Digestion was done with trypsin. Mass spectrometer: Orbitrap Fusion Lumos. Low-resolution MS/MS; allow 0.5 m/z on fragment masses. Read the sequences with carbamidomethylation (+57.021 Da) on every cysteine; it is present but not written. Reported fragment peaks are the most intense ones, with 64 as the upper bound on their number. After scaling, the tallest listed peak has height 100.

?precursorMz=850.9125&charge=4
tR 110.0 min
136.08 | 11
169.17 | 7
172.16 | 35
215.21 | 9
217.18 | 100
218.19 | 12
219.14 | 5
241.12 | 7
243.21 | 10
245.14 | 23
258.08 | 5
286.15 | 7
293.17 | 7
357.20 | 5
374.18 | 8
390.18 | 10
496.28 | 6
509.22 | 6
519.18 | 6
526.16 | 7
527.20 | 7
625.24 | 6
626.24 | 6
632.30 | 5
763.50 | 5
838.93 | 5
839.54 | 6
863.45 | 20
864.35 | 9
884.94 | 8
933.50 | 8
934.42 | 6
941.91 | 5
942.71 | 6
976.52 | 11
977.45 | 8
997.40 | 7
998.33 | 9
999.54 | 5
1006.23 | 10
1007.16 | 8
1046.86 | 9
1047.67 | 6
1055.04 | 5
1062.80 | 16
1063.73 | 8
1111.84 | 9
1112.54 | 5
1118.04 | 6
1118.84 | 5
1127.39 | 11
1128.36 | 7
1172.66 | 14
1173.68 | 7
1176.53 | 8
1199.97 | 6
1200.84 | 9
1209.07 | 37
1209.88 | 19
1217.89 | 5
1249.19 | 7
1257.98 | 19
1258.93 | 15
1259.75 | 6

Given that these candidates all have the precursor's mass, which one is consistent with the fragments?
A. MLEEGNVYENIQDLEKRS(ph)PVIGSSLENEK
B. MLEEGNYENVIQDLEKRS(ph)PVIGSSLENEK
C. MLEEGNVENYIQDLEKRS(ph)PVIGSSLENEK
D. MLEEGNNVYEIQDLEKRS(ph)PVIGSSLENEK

D

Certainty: very strong, 99%
Ion assignments:
390.18	y3
519.18	y4
632.30	y5
863.45	y8
976.52	y9
1172.66	y11
933.50	y16++
1055.04	y18++
1111.84	y19++
245.14	b2
374.18	b3
258.08	y2-H2O
763.50	y14-H3PO4++
1006.23	y18-H3PO4++
1062.80	y19-H3PO4++
1127.39	y20-H3PO4++
1209.07	y21-H3PO4++
217.18	a2
1257.98	y21++ or y22-H3PO4++
136.08	Y immonium
864.35	y8 isotope
977.45	y9 isotope
1173.68	y11 isotope